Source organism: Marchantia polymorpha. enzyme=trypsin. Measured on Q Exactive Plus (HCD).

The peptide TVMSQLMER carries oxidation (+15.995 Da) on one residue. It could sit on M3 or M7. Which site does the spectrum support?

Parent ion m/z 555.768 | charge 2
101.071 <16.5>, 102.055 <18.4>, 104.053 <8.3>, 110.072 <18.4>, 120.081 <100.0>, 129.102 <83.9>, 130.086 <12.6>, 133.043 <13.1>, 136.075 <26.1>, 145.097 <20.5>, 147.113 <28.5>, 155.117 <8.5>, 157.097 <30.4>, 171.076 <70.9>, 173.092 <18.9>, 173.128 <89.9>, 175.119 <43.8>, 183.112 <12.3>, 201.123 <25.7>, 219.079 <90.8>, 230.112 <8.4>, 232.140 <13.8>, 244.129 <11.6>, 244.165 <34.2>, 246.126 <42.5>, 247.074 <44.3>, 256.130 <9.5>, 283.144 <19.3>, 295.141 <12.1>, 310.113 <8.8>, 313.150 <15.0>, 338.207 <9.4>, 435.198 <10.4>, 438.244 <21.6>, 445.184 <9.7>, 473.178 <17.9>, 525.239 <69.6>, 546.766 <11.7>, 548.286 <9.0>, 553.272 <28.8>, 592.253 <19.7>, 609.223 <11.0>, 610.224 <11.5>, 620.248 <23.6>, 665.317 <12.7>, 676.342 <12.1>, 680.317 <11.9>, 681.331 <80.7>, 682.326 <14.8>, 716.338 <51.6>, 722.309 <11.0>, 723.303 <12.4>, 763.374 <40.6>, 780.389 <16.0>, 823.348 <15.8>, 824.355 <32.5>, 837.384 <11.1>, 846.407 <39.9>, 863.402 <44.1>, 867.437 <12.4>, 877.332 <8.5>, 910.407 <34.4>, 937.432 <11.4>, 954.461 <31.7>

M3 carries the modification: TVM[+15.9949]SQLMER. A modification at M3 accounts for y4 at 548.286, b6 at 676.342 and y6 at 763.374, whereas one at M7 does not.

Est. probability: 0.99
Peak assignments:
immonium Q 101.071
immonium E 102.055
immonium M 104.053
a2 173.128
y1 175.119
b2-H2O 183.112
b2 201.123
precursor-H2O 2+ 546.766
y4 548.286
b6 676.342
y6 763.374
y7-CH4SO 846.407
y7 910.407
Further peaks fit a co-eluting peptide: DMFYDGHPK (2+, m/z 555.24): y1 147.113, y2 244.165, b2 247.074, y4 438.244, y5 553.272, y6 716.338, y7 863.402